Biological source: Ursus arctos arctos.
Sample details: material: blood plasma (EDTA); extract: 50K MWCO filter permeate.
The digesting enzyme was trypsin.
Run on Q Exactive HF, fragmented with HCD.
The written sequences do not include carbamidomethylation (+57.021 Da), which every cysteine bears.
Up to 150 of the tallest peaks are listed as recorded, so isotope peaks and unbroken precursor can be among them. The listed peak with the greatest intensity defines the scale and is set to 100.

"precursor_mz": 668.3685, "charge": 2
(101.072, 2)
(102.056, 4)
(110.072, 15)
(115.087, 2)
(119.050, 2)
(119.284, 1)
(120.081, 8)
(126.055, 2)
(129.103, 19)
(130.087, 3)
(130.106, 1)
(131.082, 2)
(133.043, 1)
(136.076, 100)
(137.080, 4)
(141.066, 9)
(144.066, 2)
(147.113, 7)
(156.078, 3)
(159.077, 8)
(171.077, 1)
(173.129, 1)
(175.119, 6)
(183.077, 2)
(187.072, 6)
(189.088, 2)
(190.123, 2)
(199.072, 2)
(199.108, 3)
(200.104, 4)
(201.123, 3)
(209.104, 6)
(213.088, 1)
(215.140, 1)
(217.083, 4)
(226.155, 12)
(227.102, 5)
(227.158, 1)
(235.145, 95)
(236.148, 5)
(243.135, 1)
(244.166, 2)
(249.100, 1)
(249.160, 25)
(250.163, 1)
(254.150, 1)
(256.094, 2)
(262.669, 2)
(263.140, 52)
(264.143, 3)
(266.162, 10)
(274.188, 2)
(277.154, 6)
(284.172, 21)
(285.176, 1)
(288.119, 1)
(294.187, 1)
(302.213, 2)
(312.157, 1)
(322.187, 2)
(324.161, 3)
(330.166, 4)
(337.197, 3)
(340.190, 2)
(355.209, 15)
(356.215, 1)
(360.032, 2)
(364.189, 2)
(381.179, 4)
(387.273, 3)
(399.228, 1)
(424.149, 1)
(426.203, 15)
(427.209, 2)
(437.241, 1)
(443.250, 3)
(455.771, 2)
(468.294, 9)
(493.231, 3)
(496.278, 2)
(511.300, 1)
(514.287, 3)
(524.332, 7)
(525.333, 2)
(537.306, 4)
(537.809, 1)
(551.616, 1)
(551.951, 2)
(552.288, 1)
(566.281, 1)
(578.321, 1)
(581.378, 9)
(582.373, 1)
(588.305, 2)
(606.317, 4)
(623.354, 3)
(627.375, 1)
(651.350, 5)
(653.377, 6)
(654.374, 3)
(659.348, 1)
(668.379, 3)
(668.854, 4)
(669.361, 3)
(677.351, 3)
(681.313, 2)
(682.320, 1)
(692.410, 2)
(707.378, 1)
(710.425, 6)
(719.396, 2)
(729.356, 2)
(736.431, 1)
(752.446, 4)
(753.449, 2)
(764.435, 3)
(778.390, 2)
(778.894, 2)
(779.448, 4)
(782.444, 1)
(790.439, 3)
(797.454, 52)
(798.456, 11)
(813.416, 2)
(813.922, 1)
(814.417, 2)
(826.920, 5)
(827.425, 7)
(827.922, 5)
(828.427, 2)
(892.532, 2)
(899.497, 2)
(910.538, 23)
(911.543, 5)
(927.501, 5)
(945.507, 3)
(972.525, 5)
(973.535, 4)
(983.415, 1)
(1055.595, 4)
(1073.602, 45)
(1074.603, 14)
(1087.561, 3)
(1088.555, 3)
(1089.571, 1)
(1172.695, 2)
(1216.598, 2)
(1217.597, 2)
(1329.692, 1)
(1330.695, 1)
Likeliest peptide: YVYISELLAHK (confident)
Molecular formula: C64H98N14O17 | Precursor error: -0.7 ppm | Cleavages seen: 9 of 10 | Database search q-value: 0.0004 | Measured neutral mass: 1334.722 Da | Residues whose order the peaks leave open: Y1-V2
Labelled peaks: imm(Y) = 136.076, a2 = 235.145, b2 = 263.140, y7 = 797.454, y9 = 1073.602, internal YI-CO = 249.160, y8 = 910.538, y2 = 284.172, y1-H2O = 129.103, b3 = 426.203, imm(H) = 110.072, y3 = 355.209, y9 iso1 = 1074.603, y7 iso1 = 798.456, y2-H2O = 266.162, y4 = 468.294, y5 = 581.378, y1 = 147.113, internal AH = 209.104, y6 = 710.425, internal YI = 277.154, a2 iso1 = 236.148, y8 iso1 = 911.543, imm(E) = 102.056, internal SE = 217.083, y7-H2O = 779.448, internal ISE = 330.166, imm(Y) iso1 = 137.080, y9++ = 537.306, y9-H2O = 1055.595, b2 iso1 = 264.143, y1-NH3 = 130.087, internal ISEL = 443.250, internal YISE = 493.231, y3-H2O = 337.197, internal IS = 201.123, internal SE-CO = 189.088, y8-H2O = 892.532, internal LAH = 322.187, y8++ = 455.771, b3 iso1 = 427.209, internal SE-H2O = 199.072, y6-H2O = 692.410, internal YIS = 364.189, internal IS-CO = 173.129, internal YI-CO iso1 = 250.163, y9++ iso1 = 537.809, y10-NH3++ = 578.321, internal EL = 243.135, y3 iso1 = 356.215, internal ISE-H2O = 312.157, y7++ = 399.228, internal EL-CO = 215.140, y1-H2O iso1 = 130.106, y2 iso1 = 285.176